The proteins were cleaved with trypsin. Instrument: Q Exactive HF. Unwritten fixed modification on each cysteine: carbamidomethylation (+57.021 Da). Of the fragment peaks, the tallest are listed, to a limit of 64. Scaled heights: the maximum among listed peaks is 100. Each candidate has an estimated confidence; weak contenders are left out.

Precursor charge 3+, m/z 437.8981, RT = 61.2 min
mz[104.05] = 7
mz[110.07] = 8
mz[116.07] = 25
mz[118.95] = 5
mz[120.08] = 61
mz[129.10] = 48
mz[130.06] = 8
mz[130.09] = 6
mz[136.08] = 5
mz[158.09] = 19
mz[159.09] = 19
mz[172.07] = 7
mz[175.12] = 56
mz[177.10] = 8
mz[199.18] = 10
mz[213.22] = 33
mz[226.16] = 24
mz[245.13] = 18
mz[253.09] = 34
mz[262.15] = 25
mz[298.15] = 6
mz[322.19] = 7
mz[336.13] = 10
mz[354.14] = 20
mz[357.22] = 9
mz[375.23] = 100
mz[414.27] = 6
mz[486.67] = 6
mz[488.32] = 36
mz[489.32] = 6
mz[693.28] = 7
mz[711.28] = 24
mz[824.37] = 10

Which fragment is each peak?
110.07 -> immonium H, 158.09 -> y1-NH3, 159.09 -> immonium W, 172.07 -> int. GN, 175.12 -> y1, 245.13 -> y2-NH3, 253.09 -> b2, 262.15 -> y2, 336.13 -> b3-H2O, 354.14 -> b3, 357.22 -> y3-H2O, 375.23 -> y3, 488.32 -> y4, 693.28 -> b6-H2O, 711.28 -> b6, 824.37 -> b7

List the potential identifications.
DHTWGNLILSR [99%]

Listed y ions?
y1, y2, y3 and y4.